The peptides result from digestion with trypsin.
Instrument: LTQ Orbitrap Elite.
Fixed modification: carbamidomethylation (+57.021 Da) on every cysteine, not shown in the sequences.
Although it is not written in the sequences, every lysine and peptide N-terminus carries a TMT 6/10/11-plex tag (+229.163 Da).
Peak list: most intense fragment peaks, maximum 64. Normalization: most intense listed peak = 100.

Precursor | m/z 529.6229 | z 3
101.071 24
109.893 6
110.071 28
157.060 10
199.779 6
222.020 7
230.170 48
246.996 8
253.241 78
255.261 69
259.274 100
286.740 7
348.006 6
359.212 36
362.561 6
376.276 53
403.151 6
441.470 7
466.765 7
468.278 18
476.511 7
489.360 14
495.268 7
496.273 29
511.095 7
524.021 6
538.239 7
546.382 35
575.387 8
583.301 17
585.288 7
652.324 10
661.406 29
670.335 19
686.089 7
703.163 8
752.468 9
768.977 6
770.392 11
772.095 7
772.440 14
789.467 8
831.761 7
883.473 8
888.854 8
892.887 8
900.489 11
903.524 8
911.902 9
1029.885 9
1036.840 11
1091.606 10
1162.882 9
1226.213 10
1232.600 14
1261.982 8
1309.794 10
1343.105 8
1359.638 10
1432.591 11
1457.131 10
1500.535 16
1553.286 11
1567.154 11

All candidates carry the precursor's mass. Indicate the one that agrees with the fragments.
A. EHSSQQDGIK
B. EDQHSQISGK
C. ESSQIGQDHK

EHSSQQDGIK, option A. The counts of b and y ions that match are 9 for A, 2 for B and 2 for C.

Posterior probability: 0.99
Peak labels: 101.07 is immonium Q; 110.07 is immonium H; 230.17 is cleaved tag; 359.21 is b1; 376.28 is y1; 468.28 is a2; 489.36 is y2; 496.27 is b2; 546.38 is y3; 583.30 is b3; 652.32 is b4-H2O; 661.41 is y4; 670.34 is b4; 772.44 is y5-NH3; 789.47 is y5; 900.49 is y6-NH3